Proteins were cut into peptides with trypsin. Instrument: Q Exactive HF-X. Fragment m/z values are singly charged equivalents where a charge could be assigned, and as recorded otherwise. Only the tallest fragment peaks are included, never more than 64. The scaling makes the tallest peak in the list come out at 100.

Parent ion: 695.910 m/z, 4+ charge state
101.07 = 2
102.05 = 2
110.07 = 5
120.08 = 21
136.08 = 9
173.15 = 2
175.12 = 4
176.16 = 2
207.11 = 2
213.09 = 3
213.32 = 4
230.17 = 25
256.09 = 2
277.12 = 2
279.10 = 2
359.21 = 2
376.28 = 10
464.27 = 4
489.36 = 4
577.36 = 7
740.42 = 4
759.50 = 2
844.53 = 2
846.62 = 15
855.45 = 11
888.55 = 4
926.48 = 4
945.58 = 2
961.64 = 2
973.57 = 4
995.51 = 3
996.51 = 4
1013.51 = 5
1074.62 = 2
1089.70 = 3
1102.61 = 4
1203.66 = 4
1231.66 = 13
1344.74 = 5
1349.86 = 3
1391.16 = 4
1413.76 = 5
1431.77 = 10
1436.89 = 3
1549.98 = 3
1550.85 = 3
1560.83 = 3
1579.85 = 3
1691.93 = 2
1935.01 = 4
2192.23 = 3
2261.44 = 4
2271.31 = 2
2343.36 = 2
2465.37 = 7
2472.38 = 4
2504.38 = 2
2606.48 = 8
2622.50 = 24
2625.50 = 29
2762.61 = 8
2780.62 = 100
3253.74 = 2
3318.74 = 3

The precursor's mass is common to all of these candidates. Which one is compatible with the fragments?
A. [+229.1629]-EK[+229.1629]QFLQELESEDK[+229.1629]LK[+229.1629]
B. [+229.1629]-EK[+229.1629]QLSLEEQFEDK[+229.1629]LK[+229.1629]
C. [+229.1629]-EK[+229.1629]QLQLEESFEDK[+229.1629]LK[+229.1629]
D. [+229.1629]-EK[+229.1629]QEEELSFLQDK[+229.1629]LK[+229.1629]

[+229.1629]-EK[+229.1629]QEEELSFLQDK[+229.1629]LK[+229.1629], candidate D. Ion matches (b and y): 7 for A, 7 for B, 7 for C and 17 for D.

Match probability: 99%
Peak identities: 2780.62 precursor, 230.17 cleaved tag, 120.08 imm. F, 846.62 y3, 1231.66 b6, 1431.77 b8, 376.28 y1, 1413.76 b8-H2O, 1344.74 b7, 1102.61 b5, 489.36 y2, 1203.66 a6, 973.57 b4, 1935.01 b12, 1560.83 b9-H2O, 1436.89 y8, 1089.70 y5, 1349.86 y7, 1549.98 y9, 945.58 a4, 102.05 imm. E, 1074.62 a5, 359.21 b1, 1691.93 b10, 961.64 y4, 844.53 b3, 101.07 imm. Q